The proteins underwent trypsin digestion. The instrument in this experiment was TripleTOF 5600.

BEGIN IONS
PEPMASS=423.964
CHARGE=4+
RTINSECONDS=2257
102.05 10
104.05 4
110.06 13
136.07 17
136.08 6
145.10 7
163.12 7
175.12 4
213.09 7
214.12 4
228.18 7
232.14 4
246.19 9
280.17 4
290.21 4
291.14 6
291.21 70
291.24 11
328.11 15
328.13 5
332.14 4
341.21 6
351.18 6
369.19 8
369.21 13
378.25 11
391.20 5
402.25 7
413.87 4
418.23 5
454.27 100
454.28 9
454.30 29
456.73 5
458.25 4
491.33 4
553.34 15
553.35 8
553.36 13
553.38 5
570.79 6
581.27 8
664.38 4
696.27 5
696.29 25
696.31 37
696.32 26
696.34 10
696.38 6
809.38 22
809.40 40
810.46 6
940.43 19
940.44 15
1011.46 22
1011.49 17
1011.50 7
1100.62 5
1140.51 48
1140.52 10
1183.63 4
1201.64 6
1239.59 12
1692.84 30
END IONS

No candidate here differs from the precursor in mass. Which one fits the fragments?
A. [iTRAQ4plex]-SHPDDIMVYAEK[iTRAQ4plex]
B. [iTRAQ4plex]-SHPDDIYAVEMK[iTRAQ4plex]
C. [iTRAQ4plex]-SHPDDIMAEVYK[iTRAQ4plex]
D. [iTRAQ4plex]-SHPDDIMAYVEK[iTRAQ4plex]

Answer: C

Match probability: 99%
Fragment assignments: 232.14 is b(1); 291.14 is b(4)++; 291.21 is y(1); 341.21 is a(2); 351.18 is b(2)-H2O; 454.28 is y(2); 553.35 is y(3); 664.38 is y(4)-H2O; 696.31 is b(5); 809.38 is b(6); 940.43 is b(7); 1011.46 is b(8); 1140.51 is b(9); 1239.59 is b(10); 1692.84 is p